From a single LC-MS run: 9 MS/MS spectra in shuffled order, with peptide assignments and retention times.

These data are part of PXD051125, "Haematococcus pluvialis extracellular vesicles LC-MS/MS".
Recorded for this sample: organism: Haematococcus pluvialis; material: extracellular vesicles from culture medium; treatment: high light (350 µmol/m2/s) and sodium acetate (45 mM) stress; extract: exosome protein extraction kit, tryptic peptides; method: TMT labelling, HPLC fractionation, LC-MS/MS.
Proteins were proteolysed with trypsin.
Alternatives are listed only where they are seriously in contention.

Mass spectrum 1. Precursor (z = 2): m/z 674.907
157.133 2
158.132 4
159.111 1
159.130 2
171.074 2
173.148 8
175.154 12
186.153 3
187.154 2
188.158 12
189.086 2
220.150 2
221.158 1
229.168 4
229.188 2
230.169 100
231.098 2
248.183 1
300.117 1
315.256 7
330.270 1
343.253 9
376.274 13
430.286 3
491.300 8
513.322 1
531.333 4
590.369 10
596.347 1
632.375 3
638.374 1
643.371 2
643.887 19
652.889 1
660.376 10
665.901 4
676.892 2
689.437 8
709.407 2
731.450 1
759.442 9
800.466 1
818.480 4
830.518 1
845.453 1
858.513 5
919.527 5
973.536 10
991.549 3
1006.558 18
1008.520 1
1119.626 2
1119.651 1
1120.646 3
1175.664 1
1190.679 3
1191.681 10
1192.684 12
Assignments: y1 +K[TMT6plex] (376.27); y2 +D (491.30); y3 +V (590.37); y4 +V (689.44); y5 +E (818.48); y6 +T (919.53); y7 +S (1006.56); b1 +[TMT6plex]-I (343.25); b2 +S (430.29); b3 +T (531.33); b4 +E (660.38); b5 +V (759.44); b6 +V (858.51); b7 +D (973.54); y5-H2O (800.47); b3-H2O (513.32); a1 (315.26); a4 (632.38); a5 (731.45); a6 (830.52); precursor-H2O^2 (665.90); intact tag (230.17)
Proposed peptides:
  [TMT6plex]-ISTEVVDK[TMT6plex] (prob. 0.99)
Recorded at 30.7 min

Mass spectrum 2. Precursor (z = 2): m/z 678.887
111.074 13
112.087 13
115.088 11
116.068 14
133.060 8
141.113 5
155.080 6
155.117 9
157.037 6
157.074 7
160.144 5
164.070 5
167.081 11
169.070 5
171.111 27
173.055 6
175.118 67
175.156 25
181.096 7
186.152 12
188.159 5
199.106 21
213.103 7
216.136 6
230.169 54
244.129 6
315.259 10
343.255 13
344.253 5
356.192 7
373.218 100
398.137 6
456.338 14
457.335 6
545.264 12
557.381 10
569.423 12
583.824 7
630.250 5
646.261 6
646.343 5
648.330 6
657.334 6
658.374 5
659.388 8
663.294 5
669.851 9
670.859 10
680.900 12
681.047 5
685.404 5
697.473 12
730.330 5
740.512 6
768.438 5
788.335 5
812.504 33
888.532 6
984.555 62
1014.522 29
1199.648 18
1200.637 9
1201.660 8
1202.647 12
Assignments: y1 +R (175.12); y3 +PT (373.22); y5 +GD (545.26); y9 (1014.52); b1 +[TMT6plex]-I (343.26); b2 +I (456.34); b3 +I (569.42); b4 +Q (697.47); b5 +D (812.50); b7 +GD (984.56); y3-NH3 (356.19); a1 (315.26); internal-PT-CO (171.11); internal-DG (173.06); internal-PT-H2O (181.10); internal-PT (199.11); imm(R-NH3) (112.09); intact tag (230.17)
Proposed peptides:
  [TMT6plex]-IIIQDGDPTR (prob. 0.99)
Recorded at 31.2 min

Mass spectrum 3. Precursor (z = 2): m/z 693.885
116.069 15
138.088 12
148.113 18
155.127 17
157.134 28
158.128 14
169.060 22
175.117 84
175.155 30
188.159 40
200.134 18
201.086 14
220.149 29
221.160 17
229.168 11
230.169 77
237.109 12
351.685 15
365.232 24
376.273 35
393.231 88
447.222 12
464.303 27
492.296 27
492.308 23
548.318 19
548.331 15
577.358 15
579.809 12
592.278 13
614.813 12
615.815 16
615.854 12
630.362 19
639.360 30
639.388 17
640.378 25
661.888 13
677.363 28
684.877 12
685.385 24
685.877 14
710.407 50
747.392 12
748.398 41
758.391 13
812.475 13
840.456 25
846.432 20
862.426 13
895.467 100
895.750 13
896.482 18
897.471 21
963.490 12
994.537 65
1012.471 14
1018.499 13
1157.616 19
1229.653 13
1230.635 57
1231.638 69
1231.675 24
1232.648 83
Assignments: y1 +K[TMT6plex] (376.27); y3 +GD (548.32); y4 +E (677.36); y5 +A (748.40); y6 +F (895.47); y7 +V (994.54); b1 +[TMT6plex]-Y (393.23); b2 +V (492.31); b3 +F (639.36); b4 +A (710.41); a1 (365.23); a2 (464.30); precursor-H2O^2 (684.88); internal-VFAE (447.22); intact tag (230.17)
Proposed peptides:
  [TMT6plex]-YVFAEGDK[TMT6plex] (prob. 0.99)
Recorded at 35.4 min

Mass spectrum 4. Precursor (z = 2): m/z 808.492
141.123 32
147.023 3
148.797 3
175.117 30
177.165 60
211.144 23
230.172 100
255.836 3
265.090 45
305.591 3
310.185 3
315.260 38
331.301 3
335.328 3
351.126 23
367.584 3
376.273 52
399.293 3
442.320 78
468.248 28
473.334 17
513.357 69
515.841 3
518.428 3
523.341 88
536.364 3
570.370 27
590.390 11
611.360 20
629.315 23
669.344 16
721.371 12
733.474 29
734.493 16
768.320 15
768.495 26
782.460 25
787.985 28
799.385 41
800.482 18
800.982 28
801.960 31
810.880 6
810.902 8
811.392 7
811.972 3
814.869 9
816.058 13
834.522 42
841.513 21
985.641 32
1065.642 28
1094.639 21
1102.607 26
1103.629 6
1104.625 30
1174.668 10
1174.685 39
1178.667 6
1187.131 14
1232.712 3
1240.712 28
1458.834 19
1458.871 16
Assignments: y1 +K[TMT6plex] (376.27); y2 +F (523.34); y4 +PI (733.47); y5 +T (834.52); y8 +GPD (1103.63); y9 +A (1174.67); b2 +[TMT6plex]-LV (442.32); b3 +A (513.36); b4 +G (570.37); b6 +PD (782.46); b10 (1240.71); a1 (315.26)
Proposed peptides:
  [TMT6plex]-LVAGPDTPIFK[TMT6plex] (prob. 0.99)
Recorded at 45.7 min

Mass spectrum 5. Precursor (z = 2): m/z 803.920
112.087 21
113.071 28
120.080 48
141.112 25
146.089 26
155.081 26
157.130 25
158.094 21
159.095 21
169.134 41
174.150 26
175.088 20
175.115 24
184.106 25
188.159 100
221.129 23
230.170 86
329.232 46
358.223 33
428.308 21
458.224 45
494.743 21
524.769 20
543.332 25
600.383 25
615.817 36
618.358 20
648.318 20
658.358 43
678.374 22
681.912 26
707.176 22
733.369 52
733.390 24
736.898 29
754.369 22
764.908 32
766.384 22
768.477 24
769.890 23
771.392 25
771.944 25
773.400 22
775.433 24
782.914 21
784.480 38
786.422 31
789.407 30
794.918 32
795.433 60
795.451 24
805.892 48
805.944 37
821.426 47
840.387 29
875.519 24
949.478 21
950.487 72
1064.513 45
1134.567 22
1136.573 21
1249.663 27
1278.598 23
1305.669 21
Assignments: y7 (821.43); y9 +GA (949.48); y10 +N[Deamidated] (1064.51); y12 +VD (1278.60); b1 +[TMT6plex]-V (329.23); b2 +V (428.31); b3 +D (543.33); b4 +N[Deamidated] (658.36); b6 +GA (786.42); b9 +NFS (1134.57); y1-NH3 (158.09); precursor-H2O^2 (794.92); imm(R-NH3) (112.09); imm(F) (120.08); intact tag (230.17)
Proposed peptides:
  [TMT6plex]-VVDN[Deamidated]GANFSLGQR (prob. 0.99)
Recorded at 35.4 min

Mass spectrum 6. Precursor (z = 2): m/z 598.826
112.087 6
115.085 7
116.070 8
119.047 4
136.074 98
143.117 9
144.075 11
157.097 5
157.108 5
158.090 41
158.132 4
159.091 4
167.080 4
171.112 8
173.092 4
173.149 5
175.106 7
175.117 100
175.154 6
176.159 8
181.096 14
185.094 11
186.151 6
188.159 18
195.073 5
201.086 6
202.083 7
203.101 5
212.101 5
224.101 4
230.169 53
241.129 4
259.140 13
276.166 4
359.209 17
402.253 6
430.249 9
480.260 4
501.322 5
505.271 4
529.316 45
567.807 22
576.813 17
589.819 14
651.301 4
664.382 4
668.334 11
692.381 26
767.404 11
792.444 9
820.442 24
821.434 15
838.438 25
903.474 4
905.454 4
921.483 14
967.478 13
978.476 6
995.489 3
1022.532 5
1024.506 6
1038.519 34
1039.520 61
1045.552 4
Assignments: y1 +R (175.12); y2 +T (276.17); y4 +QT (505.27); y5 +Y (668.33); y6 +V (767.40); y7 +A (838.44); b1 +[TMT6plex]-E (359.21); b2 +A (430.25); b3 +V (529.32); b4 +Y (692.38); b5 +Q (820.44); b6 +T (921.48); b7 +T (1022.53); y1-H2O (157.11); y1-NH3 (158.09); y2-NH3 (259.14); y5-NH3 (651.30); b6-H2O (903.47); a2 (402.25); a3 (501.32); a4 (664.38); a5 (792.44); precursor-H2O^2 (589.82); internal-AV-CO (143.12); internal-AV (171.11); internal-TT-CO (175.11); internal-TT (203.10); imm(R-NH3) (112.09); imm(Y) (136.07); intact tag (230.17)
Proposed peptides:
  [TMT6plex]-EAVYQTTR (prob. 0.99)
Recorded at 17.2 min

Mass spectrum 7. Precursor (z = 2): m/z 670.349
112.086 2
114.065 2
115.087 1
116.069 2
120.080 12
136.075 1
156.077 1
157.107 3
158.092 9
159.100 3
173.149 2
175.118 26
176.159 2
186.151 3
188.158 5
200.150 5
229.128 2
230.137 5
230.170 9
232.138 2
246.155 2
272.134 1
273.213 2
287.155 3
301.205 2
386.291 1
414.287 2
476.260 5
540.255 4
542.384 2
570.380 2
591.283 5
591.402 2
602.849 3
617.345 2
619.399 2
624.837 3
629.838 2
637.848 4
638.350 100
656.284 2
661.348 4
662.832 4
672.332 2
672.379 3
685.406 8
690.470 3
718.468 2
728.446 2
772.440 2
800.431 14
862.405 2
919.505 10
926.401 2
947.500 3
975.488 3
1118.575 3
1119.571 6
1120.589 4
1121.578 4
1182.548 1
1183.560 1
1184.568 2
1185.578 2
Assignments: y1 +R (175.12); y2 +A (246.16); y4 +FM[Oxidation] (540.26); y8 (926.40); b1 +[TMT6plex]-A (301.21); b2 +L (414.29); b4 +GV (570.38); b5 +D (685.41); b6 +D (800.43); b7 +F (947.50); y1-H2O (157.11); y1-NH3 (158.09); y2-NH3 (229.13); y4-CH4SO (476.26); y5-CH4SO (591.28); y8-CH4SO (862.41); y9-CH4SO (975.49); a1 (273.21); a2 (386.29); a4 (542.38); a6 (772.44); a7 (919.51); precursor-CH4SO^2 (638.35); precursor-H2O^2 (661.35); imm(R-NH3) (112.09); imm(F) (120.08); intact tag (230.17)
Proposed peptides:
  [TMT6plex]-ALGVDDFM[Oxidation]AR (prob. 0.99)
Recorded at 34.7 min

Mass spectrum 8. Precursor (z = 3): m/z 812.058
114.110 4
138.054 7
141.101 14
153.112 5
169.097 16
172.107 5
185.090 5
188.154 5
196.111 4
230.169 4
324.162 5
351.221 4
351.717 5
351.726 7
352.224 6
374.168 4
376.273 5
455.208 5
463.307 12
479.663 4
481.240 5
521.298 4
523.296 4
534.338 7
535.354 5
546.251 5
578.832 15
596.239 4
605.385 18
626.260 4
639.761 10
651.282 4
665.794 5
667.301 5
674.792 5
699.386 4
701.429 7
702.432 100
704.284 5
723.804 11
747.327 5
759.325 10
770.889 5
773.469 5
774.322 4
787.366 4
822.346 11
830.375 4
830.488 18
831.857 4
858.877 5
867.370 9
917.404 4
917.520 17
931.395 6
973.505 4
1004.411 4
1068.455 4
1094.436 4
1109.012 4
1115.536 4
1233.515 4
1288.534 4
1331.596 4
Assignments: y1 +K[TMT6plex] (376.27); y2 +S (463.31); y3 +A (534.34); y4 +A (605.39); y5 +P (702.43); y5^2 (351.72); y6 +A (773.47); y7 +G (830.49); y8 +S (917.52); y11^2 +PAA (578.83); y14^2 +GPS (699.39); b3 +SVH (324.16); b10 (1094.44); b11^2 +P (596.24); b12^2 +S (639.76); b14^2 +PA (723.80); b15^2 +A (759.33); y10-H2O^2 (521.30); y15-NH3^2 (770.89); y21-H2O^2 (1115.54); b2-H2O (169.10); b17-H2O^2 (822.35); internal-PS (185.09); intact tag (230.17)
Proposed peptides:
  SVHYGAFDC[Carbamidomethyl]GPSPAASGAPAASK[TMT6plex] (prob. 0.99)
Recorded at 26.7 min

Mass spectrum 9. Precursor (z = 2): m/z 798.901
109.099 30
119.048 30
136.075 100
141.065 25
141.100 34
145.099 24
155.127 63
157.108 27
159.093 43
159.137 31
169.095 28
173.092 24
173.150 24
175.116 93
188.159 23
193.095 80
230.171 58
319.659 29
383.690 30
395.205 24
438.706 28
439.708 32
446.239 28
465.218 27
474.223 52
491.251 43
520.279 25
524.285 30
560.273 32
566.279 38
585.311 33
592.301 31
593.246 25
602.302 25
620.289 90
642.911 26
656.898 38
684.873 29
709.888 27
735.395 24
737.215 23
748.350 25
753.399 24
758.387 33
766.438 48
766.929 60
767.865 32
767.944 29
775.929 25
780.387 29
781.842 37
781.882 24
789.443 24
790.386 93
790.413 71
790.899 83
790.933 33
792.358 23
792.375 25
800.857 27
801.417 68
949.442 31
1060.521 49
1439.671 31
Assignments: y1 +R (175.12); y3 +GY (395.21); b2 +[TMT6plex]-C[Carbamidomethyl]T (491.25); b3 +E (620.29); b4 +Q (748.35); b7 +QAI (1060.52); y1-H2O (157.11); a3 (592.30); precursor-NH3^2 (790.39); imm(Y) (136.08); intact tag (230.17)
Proposed peptides:
  [TMT6plex]-C[Carbamidomethyl]TEQQAIAAGYR (prob. 0.99)
Recorded at 23.6 min